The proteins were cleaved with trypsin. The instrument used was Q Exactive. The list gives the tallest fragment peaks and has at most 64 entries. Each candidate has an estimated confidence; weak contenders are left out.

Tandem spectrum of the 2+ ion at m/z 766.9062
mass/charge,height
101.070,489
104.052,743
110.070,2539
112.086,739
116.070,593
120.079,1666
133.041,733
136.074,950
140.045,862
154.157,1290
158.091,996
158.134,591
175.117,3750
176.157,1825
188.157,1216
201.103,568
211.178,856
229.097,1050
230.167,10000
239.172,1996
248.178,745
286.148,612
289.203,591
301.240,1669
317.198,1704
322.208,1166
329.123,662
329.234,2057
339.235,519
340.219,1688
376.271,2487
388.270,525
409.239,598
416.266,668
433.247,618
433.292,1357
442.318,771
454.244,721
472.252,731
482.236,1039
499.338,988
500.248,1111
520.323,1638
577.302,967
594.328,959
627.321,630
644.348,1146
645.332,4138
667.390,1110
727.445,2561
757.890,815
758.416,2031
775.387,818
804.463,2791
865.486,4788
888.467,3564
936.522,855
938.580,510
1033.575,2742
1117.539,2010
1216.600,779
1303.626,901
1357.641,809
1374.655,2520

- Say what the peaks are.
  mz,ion
104.052,M immonium
112.086,R-NH3 immonium
158.091,y1-NH3+
175.117,y1+
230.167,tag ion
286.148,y3-NH3+
289.203,a1+
317.198,b1+
388.270,a2+
416.266,b2+
627.321,b4-H2O+
644.348,y6+
645.332,b4+
757.890,precursor-H2O++
758.416,b5+
775.387,y7+
888.467,y8+
1117.539,b8+
1216.600,y11+

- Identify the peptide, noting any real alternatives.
  [+229.1629]-SVNDIMPMIGAR
Est. probability: 0.99
Next best: none found

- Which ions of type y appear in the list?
  y1, y6, y7, y8 and y11.

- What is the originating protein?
  PAN2-PAN3 deadenylation complex subunit PAN3 (PAN3, A7SCD7), residues 338 to 349.